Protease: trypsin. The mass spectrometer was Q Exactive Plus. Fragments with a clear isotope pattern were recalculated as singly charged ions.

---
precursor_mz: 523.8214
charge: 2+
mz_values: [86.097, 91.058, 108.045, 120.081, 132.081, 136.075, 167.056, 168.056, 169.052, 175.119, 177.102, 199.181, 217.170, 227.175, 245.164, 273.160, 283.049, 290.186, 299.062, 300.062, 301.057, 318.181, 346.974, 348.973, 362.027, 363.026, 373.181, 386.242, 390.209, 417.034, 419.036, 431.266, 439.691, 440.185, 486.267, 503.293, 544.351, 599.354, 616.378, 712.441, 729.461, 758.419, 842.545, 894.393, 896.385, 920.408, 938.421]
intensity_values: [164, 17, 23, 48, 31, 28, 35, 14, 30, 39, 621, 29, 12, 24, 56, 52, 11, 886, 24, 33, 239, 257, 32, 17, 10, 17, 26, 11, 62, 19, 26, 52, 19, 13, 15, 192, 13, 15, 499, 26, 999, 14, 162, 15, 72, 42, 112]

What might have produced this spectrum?
#1 [Carbamidomethyl]-FLIILTNR - 85%
#2 something unlisted - 15%

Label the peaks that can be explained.
y(6) 729.461; a(2) 290.186; a(1) 177.102; y(5) 616.378; b(2) 318.181; y(4) 503.293; immonium L/I 86.097; y(7) 842.545; y(3) 390.209; b(3) 431.266; immonium F 120.081; y(1) 175.119; int. LI-CO 199.181; y(6)-NH3 712.441; y(3)-NH3 373.181; int. LI 227.175; y(4)-NH3 486.267; y(5)-NH3 599.354; b(4) 544.351

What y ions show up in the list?
y1, y3, y4, y5, y6 and y7.

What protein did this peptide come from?
CubicO group peptidase, beta-lactamase class C family (SAMN05444388_102367, A0A1M5J3V2), residues 402 to 409; number of other genes with the same peptide: 1.

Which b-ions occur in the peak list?
b2, b3 and b4.